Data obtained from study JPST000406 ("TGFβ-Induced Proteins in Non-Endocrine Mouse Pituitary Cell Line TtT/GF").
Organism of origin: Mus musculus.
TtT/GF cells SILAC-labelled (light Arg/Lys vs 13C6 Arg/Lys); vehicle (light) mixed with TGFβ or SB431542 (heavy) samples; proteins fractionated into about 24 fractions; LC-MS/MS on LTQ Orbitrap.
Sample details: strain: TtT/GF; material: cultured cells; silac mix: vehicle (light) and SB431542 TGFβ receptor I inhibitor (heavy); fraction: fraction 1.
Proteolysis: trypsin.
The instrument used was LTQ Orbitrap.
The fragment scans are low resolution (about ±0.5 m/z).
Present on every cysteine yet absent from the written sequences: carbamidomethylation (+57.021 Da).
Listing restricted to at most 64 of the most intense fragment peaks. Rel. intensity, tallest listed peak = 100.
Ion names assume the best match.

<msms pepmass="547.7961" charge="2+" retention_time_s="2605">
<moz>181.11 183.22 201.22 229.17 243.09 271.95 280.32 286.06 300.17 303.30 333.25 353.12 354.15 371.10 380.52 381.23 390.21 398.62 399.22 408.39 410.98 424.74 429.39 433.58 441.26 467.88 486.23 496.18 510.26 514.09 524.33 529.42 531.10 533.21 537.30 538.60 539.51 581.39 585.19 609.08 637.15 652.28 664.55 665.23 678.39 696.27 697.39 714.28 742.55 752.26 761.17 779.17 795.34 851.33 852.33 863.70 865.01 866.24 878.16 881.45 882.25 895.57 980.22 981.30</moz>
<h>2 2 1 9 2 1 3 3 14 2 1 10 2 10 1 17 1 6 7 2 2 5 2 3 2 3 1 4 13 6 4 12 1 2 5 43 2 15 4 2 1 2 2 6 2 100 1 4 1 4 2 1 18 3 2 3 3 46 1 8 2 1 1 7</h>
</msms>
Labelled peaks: y3 +TVR[Label:13C(6)] = 381.23, y4 +E = 510.26, y5 +A = 581.39, y6 +D = 696.27, y7 +V = 795.34, y8 +A = 866.24, y9 +D = 981.30, b2 +ID = 229.17, b3 +A = 300.17, b4 +V = 399.22, b5 +D = 514.09, b6 +A = 585.19, b7 +E = 714.28, b5-H2O = 496.18, a4 = 371.10, precursor-H2O^2 = 538.60, y6 iso1 = 697.39
What it could be: {"IDAVDAETVR[Label:13C(6)]": "99%"}
Modified residues: a heavy SILAC label on R10; Chemical formula: C39[13C]6H77N13O18; Theoretical neutral mass: 1093.5711 Da; Precursor error: +6.0 ppm; Intensity explained: 71%; Source protein: Mitochondrial-processing peptidase subunit beta (Pmpcb, Q9CXT8); Residues: 442-451; Precursor neutral mass: 1093.578 Da; Order taken from the database: T8-R10